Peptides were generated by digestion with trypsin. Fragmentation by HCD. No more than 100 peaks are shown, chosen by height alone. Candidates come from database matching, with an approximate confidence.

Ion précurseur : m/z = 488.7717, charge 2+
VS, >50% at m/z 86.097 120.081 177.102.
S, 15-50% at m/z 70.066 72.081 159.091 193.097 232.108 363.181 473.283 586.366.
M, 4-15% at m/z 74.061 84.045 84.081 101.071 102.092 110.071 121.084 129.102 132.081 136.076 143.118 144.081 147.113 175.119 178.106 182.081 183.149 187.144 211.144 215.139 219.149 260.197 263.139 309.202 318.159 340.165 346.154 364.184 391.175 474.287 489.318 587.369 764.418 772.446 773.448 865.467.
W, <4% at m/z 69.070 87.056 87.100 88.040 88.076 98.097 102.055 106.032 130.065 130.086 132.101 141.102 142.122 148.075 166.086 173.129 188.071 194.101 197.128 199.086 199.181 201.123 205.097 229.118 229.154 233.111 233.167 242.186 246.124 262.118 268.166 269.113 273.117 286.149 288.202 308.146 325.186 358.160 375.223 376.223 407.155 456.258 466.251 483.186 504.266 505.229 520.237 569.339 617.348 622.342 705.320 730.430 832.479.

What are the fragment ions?
175.119  y1 +R
473.283  y4 +GLQ
586.366  y5 +I
772.446  y6 +W
205.097  b1 +(+57.02)-F
391.175  b2 +W
286.149  y2-NH3
456.258  y4-NH3
569.339  y5-NH3
177.102  a1
363.181  a2
84.045  imm Q-NH3
86.097  imm L/I
101.071  imm Q
120.081  imm F
159.091  imm W
87.100  imm L/I iso1
121.084  imm F iso1
178.106  a1 iso1
364.184  a2 iso1
474.287  y4 iso1
587.369  y5 iso1
773.448  y6 iso1

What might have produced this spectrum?
(+57.02)-FWIGLQR (85%)

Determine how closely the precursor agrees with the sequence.
Computed m/z 488.7718, giving -0.2 ppm error.